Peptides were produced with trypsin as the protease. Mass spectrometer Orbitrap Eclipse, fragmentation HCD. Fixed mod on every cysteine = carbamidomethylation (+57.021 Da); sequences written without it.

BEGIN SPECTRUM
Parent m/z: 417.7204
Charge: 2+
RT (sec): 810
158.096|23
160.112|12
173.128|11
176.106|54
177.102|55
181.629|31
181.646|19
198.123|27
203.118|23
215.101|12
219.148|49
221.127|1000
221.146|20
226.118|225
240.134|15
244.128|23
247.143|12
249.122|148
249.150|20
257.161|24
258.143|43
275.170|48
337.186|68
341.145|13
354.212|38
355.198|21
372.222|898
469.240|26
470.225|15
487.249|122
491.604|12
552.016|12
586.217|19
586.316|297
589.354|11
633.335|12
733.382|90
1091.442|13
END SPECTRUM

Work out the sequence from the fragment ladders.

Precursor m/z 417.7204 at 2+ works out to 833.426 Da neutral mass.

Start at 19.018 (water plus a proton) and follow the y series from the C-terminus:
y2 275.170: +256.152 = a gap that fits K + Q (order open)
y3 372.222: +97.052 = P
y4 487.249: +115.027 = D
y5 586.316: +99.067 = V
y6 733.382: +147.066 = F
What remains between the final y ion and the whole peptide (MH+)? 101.05 = T

That gives TFVDP[256.152 Da]; these steps do not settle the rest.

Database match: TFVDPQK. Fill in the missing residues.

256.152: QK, 256.154 by calculation
The peptide's calculated mass is 833.428 Da.

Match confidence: 0.99
Peak assignments:
- 198.123: int(PQ-CO)
- 215.101: int(VD)
- 219.148: int(FV-CO)
- 221.127: a2
- 226.118: int(PQ)
- 244.128: y4 2+
- 247.143: int(FV)
- 249.122: b2
- 257.161: y2-H2O
- 258.143: y2-NH3
- 275.170: y2
- 341.145: int(DPQ)
- 354.212: y3-H2O
- 355.198: y3-NH3
- 372.222: y3
- 469.240: y4-H2O
- 470.225: y4-NH3
- 487.249: y4
- 586.316: y5
- 733.382: y6